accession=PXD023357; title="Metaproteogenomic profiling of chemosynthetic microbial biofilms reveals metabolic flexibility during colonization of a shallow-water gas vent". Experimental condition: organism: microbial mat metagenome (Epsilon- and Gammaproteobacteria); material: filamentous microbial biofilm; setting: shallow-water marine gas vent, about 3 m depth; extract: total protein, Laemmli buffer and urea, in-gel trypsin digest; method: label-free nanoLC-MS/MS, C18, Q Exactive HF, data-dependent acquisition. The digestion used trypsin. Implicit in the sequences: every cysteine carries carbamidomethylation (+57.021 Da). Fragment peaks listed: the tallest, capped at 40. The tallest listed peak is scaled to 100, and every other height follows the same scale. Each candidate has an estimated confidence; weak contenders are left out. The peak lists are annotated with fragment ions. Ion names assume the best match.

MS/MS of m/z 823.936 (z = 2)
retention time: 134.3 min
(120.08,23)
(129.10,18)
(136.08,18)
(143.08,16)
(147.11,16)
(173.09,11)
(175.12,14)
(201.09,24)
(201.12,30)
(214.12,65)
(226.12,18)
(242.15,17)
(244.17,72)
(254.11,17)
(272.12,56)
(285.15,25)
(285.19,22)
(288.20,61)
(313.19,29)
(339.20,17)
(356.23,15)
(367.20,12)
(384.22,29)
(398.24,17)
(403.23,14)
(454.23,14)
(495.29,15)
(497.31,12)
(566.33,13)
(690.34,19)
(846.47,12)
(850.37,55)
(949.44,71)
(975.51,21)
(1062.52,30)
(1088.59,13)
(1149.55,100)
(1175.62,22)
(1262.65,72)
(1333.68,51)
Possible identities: no peptide assigned
Neutral mass: 1645.857 Da